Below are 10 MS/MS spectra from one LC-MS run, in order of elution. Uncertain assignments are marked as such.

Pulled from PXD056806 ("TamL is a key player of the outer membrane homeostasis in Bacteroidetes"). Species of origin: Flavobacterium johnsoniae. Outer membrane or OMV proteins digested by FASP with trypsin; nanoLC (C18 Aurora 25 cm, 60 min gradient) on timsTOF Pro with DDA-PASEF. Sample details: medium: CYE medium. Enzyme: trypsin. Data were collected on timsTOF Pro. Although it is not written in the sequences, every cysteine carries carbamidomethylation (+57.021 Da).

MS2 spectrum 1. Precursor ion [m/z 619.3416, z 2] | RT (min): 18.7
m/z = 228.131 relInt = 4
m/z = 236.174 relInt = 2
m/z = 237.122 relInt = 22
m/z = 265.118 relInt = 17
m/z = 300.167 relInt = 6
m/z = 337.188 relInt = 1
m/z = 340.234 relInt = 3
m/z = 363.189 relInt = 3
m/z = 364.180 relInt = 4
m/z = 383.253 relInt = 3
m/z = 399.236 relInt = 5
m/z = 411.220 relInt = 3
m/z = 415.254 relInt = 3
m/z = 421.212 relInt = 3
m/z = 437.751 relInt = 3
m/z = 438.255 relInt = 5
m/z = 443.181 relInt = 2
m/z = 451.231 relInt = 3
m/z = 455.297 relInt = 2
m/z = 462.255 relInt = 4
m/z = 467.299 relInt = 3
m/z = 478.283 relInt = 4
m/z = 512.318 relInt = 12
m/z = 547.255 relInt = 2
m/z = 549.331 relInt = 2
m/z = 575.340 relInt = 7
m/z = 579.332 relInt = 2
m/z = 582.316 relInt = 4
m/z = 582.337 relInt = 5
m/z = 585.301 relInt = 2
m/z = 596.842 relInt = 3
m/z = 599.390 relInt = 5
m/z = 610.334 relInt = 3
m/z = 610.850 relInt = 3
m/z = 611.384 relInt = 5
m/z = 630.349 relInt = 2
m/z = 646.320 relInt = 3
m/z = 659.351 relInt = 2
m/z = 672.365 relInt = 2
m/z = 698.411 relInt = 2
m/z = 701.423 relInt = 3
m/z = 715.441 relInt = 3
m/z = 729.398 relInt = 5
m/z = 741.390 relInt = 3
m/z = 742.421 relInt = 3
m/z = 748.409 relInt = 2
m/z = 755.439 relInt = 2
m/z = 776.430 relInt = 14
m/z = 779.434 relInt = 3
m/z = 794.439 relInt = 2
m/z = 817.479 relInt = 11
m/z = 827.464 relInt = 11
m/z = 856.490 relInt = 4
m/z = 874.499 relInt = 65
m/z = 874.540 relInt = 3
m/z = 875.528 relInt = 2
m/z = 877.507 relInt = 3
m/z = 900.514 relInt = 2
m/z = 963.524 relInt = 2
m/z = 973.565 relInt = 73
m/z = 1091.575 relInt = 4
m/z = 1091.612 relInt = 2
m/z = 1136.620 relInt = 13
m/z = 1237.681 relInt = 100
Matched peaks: nothing assigned
First choice: no confident match

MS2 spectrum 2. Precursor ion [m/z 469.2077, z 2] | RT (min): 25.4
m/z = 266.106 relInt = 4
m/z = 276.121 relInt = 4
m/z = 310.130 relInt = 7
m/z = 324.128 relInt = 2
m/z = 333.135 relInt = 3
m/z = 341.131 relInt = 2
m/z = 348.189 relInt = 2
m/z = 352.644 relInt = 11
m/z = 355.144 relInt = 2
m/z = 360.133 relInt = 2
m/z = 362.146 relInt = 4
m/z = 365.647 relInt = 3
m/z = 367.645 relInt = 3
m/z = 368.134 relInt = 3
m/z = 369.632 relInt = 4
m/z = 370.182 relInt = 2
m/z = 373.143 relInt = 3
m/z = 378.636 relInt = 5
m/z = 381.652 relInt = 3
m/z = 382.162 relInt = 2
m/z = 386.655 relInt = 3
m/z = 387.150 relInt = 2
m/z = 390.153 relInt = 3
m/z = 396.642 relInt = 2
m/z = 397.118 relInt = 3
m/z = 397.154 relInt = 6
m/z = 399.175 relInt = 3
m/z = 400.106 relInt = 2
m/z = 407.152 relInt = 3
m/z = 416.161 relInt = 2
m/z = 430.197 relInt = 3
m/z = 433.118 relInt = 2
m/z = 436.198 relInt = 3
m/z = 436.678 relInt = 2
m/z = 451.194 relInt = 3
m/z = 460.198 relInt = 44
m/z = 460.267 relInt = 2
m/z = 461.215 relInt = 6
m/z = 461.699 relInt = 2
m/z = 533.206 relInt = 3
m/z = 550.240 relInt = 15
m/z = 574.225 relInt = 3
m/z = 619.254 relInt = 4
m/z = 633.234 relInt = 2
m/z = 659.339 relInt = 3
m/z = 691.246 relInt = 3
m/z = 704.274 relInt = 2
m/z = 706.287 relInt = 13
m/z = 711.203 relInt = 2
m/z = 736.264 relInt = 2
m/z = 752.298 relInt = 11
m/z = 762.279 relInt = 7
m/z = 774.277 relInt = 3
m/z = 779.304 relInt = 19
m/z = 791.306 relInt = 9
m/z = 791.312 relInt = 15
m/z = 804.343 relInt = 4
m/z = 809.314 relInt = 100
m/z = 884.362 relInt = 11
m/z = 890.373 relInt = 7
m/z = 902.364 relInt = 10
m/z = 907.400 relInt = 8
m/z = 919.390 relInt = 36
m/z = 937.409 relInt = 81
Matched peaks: nothing assigned
First choice: none found

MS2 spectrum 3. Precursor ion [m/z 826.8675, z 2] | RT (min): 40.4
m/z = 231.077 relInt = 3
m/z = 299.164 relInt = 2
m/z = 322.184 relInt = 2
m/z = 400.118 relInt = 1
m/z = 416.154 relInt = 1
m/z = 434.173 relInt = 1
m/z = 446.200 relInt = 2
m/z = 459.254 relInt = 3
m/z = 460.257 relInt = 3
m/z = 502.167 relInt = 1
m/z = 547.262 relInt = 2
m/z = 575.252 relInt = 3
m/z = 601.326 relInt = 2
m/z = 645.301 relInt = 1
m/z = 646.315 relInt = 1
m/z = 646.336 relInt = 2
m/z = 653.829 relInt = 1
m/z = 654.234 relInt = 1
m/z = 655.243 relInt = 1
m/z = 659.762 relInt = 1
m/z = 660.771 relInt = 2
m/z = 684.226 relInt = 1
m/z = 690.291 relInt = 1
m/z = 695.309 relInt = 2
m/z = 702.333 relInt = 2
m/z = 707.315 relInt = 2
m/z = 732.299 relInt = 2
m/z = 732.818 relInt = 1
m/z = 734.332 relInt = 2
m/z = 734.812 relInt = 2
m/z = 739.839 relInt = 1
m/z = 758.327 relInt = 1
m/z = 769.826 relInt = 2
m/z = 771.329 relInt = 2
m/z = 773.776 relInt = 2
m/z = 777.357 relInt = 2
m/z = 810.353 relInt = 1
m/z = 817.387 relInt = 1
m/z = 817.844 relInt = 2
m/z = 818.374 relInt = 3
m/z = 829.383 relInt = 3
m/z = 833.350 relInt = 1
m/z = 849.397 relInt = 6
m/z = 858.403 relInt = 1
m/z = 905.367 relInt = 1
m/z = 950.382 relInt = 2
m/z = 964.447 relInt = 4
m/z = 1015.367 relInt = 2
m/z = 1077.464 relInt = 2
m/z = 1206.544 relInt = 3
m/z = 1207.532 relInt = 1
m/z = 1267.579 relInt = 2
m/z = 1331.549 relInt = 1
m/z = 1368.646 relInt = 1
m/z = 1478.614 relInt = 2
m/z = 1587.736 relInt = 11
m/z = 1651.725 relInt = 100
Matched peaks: nothing assigned
First choice: none found

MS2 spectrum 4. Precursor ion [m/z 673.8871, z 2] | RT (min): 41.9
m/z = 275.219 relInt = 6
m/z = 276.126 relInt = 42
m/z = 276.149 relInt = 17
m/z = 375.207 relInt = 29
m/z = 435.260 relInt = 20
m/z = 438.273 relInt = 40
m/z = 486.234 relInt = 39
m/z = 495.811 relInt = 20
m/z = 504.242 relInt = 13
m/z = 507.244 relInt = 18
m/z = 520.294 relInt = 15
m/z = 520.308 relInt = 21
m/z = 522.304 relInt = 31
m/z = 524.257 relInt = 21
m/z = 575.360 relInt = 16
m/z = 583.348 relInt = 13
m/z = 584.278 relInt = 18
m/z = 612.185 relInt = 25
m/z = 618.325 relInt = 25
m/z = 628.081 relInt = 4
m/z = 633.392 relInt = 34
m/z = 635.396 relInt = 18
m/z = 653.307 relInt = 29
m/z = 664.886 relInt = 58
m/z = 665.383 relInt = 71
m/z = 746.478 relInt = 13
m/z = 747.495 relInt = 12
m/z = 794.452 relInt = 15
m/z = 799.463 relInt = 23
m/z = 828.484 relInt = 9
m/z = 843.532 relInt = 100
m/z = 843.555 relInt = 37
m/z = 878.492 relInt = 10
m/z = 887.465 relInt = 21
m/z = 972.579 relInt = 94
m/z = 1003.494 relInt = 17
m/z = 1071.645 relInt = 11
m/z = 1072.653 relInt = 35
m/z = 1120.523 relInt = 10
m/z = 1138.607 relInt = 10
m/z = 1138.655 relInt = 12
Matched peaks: nothing assigned
First choice: none found

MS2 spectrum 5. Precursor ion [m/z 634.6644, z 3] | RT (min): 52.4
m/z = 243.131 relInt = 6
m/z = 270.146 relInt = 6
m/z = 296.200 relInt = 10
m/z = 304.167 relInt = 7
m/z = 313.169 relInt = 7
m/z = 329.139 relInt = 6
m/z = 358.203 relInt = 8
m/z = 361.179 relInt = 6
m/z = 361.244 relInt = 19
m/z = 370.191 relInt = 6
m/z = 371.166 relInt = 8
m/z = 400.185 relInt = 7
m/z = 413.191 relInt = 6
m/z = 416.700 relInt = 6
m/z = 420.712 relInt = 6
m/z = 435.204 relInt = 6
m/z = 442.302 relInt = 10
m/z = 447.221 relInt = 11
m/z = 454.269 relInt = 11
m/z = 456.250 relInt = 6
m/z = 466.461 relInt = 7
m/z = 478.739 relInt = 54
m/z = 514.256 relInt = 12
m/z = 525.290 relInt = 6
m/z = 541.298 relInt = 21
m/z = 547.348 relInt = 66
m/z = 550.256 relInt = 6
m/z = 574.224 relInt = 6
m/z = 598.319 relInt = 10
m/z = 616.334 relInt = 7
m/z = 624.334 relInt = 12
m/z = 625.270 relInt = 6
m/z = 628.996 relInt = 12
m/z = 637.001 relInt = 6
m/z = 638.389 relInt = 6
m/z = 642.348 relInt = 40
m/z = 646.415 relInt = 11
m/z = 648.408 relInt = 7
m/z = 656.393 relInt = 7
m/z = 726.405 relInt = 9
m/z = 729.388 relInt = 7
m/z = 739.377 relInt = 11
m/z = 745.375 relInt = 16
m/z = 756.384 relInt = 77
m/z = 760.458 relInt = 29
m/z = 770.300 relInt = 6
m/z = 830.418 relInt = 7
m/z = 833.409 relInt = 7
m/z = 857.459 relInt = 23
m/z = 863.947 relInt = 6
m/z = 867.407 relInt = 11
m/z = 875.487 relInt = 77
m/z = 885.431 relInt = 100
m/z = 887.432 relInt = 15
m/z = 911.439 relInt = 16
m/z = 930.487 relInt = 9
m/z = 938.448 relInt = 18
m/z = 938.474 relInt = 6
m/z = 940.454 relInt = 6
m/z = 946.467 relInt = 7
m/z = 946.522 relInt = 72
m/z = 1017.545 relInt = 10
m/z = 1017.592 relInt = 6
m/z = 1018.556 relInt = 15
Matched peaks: nothing assigned
First choice: unassigned

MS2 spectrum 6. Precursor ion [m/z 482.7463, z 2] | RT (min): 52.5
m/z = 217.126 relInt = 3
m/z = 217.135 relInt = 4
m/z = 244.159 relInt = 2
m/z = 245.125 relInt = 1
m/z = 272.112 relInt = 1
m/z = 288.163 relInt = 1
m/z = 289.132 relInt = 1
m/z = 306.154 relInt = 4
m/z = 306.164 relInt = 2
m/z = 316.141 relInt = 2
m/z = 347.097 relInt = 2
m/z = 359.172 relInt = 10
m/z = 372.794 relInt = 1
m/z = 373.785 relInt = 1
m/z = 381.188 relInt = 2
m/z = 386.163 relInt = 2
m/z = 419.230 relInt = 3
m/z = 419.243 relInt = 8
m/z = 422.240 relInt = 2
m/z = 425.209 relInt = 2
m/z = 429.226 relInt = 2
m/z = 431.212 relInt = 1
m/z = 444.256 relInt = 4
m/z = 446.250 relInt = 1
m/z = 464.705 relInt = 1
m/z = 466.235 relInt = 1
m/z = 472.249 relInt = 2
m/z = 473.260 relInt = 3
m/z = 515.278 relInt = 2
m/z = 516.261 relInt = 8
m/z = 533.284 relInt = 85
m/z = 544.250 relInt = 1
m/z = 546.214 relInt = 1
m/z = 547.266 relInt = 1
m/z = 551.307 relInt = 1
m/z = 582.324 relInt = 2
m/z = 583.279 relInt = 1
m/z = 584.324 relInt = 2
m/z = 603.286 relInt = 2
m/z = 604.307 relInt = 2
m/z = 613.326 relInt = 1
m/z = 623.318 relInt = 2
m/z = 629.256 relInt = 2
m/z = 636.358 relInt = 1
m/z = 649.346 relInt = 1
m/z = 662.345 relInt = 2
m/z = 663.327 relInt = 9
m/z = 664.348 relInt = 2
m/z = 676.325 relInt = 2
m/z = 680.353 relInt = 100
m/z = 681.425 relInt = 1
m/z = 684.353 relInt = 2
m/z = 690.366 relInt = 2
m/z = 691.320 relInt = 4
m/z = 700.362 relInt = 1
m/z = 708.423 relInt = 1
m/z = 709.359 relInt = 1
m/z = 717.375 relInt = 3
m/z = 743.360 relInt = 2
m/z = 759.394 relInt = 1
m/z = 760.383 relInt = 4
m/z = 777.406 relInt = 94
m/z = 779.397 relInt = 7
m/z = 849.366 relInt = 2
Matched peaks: nothing assigned
First choice: unassigned

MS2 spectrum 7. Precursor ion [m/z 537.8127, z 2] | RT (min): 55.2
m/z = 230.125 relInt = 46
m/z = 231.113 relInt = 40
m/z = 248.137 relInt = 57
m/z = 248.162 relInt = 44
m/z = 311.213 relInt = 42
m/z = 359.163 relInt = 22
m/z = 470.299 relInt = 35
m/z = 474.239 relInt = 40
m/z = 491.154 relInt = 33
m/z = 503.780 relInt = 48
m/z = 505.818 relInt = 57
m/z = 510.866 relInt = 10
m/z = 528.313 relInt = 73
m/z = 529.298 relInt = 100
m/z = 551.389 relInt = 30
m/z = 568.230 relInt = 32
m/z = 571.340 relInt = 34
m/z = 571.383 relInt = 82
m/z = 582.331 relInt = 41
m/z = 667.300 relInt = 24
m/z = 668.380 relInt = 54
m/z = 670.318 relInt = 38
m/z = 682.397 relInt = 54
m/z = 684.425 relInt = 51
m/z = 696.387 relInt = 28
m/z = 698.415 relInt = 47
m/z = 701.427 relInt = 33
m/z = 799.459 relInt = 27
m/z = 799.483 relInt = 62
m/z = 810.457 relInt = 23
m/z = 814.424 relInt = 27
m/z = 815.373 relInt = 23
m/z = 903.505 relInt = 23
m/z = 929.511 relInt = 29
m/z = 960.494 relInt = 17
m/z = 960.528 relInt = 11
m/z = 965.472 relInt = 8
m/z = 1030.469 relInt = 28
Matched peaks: nothing assigned
First choice: unassigned

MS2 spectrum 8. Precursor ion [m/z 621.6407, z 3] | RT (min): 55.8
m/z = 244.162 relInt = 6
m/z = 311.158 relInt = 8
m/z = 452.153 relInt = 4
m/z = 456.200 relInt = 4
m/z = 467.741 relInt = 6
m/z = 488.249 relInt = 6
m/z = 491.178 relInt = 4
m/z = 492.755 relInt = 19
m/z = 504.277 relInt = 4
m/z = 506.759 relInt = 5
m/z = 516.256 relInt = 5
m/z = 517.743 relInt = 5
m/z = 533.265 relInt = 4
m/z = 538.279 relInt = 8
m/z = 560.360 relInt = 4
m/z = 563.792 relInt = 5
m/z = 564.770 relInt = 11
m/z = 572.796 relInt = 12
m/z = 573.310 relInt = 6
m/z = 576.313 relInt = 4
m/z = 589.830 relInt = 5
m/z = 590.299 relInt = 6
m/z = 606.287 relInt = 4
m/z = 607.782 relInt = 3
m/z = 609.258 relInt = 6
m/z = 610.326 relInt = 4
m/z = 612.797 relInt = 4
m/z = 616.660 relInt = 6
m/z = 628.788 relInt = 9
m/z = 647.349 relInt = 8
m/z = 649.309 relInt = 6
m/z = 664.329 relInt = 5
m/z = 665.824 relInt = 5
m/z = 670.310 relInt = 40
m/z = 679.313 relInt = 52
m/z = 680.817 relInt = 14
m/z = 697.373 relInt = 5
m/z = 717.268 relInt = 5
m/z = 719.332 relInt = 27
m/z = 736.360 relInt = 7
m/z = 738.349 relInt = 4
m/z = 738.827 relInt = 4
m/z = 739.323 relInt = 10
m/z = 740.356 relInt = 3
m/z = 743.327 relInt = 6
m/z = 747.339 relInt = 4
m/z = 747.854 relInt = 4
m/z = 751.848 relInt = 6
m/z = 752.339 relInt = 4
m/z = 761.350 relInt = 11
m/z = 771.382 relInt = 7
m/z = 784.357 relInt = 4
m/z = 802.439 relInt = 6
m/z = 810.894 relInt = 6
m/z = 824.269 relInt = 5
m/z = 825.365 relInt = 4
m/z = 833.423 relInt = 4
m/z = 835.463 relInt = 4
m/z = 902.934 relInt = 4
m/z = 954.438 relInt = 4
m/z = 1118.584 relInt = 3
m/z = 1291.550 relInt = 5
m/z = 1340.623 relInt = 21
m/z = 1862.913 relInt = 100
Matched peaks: nothing assigned
First choice: none found

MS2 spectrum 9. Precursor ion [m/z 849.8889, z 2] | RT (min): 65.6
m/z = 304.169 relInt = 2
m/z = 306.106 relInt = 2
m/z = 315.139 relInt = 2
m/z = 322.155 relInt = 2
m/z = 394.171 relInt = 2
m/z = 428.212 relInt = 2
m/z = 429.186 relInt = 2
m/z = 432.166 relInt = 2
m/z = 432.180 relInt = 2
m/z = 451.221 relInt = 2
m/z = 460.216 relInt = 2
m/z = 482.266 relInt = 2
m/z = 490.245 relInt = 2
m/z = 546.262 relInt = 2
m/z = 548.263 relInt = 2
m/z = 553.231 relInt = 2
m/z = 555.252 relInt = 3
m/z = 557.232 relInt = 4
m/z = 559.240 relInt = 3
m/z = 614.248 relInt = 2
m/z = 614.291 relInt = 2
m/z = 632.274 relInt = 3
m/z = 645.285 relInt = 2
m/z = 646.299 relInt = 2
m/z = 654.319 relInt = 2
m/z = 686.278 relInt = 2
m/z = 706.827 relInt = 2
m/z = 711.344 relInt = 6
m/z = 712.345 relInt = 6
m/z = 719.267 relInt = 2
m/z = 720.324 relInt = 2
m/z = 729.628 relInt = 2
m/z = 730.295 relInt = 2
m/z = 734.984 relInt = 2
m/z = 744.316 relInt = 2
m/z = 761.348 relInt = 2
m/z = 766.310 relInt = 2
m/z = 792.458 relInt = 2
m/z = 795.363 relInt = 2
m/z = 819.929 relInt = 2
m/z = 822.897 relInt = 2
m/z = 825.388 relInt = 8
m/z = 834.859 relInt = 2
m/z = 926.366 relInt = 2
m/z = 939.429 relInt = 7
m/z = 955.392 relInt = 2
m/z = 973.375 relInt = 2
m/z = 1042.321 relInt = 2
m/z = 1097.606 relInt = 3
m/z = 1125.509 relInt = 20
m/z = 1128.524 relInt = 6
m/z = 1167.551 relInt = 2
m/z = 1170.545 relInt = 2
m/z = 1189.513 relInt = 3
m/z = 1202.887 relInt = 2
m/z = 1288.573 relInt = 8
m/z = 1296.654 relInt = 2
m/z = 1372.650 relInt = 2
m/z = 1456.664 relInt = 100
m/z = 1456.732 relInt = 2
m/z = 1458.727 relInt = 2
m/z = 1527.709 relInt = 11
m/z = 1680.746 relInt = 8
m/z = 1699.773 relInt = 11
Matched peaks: nothing assigned
First choice: not identified

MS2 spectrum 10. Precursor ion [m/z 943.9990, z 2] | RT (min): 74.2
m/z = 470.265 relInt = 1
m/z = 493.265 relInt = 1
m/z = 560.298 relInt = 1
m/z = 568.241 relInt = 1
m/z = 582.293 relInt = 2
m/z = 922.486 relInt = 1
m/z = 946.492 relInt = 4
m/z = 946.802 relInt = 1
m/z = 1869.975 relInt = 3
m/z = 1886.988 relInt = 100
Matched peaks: nothing assigned
First choice: no peptide assigned